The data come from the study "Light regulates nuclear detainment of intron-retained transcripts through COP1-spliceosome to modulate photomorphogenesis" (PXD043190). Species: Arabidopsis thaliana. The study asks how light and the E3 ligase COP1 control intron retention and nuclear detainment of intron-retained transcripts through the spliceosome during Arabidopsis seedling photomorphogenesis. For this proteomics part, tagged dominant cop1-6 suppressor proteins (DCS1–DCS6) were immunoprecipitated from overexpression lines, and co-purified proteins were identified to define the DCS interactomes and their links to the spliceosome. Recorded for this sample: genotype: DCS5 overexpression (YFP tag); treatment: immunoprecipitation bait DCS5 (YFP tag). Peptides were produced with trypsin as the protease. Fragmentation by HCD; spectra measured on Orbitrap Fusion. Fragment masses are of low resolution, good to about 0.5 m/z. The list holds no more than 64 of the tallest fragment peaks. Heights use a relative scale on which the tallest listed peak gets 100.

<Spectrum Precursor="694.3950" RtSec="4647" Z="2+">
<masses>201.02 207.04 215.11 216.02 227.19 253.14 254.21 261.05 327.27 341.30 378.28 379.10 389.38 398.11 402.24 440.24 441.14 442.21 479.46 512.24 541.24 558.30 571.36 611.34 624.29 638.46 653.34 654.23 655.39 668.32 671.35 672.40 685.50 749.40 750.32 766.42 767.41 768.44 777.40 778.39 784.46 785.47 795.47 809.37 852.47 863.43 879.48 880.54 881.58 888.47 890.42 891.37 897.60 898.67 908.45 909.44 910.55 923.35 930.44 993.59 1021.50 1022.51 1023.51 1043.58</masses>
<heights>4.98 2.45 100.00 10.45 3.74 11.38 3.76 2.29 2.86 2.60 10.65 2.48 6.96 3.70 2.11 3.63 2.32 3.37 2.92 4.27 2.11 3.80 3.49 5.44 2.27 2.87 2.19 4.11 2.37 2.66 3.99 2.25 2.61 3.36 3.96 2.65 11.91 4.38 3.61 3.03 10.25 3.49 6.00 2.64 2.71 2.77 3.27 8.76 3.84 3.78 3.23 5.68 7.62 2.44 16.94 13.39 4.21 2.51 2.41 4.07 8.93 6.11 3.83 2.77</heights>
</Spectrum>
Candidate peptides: {"LLNTENVILYPV": "99%"}
Formula: C65H106N14O19 | Share of listed intensity explained: 49% | Bonds covered: 8 of 11 | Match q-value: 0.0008
Fragment ions: 215.11 -> y2, 227.19 -> b2, 341.30 -> b3, 378.28 -> y3, 379.10 -> y3 isotope, 442.21 -> b4, 571.36 -> b5, 668.32 -> b6-NH3, 766.42 -> b7-H2O, 767.41 -> b7-NH3, 768.44 -> b7-NH3 isotope, 784.46 -> b7, 785.47 -> b7 isotope, 879.48 -> b8-H2O, 880.54 -> b8-NH3, 881.58 -> b8-NH3 isotope, 897.60 -> b8, 898.67 -> b8 isotope, 993.59 -> b9-NH3